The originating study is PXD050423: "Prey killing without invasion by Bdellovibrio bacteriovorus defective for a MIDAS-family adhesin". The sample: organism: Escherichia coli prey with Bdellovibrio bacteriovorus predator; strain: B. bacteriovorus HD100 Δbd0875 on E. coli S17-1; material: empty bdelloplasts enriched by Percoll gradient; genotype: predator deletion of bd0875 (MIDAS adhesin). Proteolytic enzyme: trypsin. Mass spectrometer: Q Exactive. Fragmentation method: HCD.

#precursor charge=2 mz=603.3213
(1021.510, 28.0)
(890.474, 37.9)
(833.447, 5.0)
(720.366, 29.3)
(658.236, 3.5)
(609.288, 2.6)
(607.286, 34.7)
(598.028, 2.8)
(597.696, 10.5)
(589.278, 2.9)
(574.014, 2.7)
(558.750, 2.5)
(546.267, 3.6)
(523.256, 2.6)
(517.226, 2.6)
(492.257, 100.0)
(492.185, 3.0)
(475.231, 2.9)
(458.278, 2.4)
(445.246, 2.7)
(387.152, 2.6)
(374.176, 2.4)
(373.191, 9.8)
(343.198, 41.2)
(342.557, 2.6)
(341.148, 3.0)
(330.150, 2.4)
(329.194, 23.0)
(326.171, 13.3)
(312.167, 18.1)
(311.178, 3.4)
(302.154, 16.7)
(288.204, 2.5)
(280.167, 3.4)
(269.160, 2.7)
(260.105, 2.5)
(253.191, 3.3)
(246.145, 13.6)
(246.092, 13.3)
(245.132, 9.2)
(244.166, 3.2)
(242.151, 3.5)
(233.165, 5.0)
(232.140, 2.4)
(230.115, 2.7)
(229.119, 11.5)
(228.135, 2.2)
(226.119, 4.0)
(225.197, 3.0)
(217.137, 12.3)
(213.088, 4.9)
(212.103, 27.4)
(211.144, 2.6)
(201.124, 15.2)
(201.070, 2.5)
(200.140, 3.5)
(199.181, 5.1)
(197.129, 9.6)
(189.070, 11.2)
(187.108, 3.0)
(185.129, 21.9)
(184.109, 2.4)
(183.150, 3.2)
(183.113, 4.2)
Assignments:
232.140 → y2 +GR
329.194 → y3 +P
492.257 → y4 +Y
607.286 → y5 +D
720.366 → y6 +I
833.447 → y7 +L
890.474 → y8 +G
1021.510 → y9 +M
185.129 → b2 +AI
373.191 → b4 +MG
312.167 → y3-NH3
475.231 → y4-NH3
589.278 → y5-H2O
189.070 → internal-MG
201.124 → internal-ID-CO
217.137 → internal-IM-CO
229.119 → internal-ID
245.132 → internal-IM
302.154 → internal-IMG
Call: AIMGLIDYPGR, confident, 99%
Mods: none
Chemical formula: C54H88N14O15S
Theoretical neutral mass: 1204.6274 Da
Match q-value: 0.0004
Measured neutral mass: 1204.628 Da
Termini: one end was not made by the enzyme
Stretches of unproven order: A1-I2, G10-R11